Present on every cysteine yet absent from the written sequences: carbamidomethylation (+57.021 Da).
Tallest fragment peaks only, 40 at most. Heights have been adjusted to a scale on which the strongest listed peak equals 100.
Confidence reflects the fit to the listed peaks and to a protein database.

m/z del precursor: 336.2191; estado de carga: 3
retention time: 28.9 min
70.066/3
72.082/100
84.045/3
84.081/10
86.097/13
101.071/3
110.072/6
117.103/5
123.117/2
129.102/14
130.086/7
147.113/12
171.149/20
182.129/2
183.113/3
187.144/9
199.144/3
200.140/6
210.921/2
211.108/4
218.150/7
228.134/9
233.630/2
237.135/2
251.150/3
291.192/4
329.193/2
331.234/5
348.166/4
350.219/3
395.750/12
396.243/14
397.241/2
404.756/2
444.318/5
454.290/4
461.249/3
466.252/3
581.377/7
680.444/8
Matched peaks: {"y1 +K": 147.11, "y2 +A": 218.15, "y3 +L": 331.23, "y4 +L": 444.32, "y5 +H": 581.38, "y5 2+": 291.19, "y6 +V": 680.44, "y7 2+ +Q": 404.76, "y8 2+ +V": 454.29, "b2 +VV": 199.14, "y1-H2O": 129.10, "y1-NH3": 130.09, "y2-H2O": 200.14, "y7-NH3 2+": 396.24, "a2": 171.15, "internal VQ": 228.13, "internal VH": 237.14, "internal HL": 251.15, "internal VHL": 350.22, "Imm-V": 72.08, "Imm-Q-NH3": 84.05, "Imm-K-NH3": 84.08, "Imm-L/I": 86.10, "Imm-Q": 101.07, "Imm-H": 110.07}
Putative peptide: VVQVHLLAK (high, 99%)
PTMs: none | Mass error: +2.0 ppm | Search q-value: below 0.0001 | Source protein: MarR family transcriptional regulator (H16_B0172, Q0K4V1) | Observed mass: 1005.635 Da

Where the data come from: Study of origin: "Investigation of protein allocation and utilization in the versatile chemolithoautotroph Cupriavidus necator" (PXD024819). Species of origin: Cupriavidus necator H16. Cleavage enzyme: trypsin. Acquisition details: instrument Q Exactive HF, fragmentation HCD.